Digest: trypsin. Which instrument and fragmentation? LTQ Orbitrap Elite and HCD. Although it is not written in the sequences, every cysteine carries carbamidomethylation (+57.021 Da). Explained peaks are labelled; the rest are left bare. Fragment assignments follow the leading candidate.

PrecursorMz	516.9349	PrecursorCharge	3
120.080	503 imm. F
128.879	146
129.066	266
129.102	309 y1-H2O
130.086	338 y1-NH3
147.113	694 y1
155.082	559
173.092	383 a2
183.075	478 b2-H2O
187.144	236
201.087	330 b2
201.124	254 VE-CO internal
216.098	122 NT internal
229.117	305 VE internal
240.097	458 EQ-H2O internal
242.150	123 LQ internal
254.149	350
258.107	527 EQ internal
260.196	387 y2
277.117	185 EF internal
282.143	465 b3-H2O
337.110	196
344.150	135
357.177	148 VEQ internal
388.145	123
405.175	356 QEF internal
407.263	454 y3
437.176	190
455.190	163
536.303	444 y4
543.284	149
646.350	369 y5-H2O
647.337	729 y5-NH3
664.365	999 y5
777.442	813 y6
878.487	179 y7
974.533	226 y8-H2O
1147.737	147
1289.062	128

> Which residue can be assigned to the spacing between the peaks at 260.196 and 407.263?
The match is phenylalanine (F): gap 147.067, residue mass 147.068.

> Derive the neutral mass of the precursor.
It is 1547.783 Da, since (m/z − 1.00728) × 3 gives that value.

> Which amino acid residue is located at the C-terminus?
Lysine [K].

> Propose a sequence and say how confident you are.
  EAVEQNTLQEFLK (99%)

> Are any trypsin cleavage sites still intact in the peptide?
None.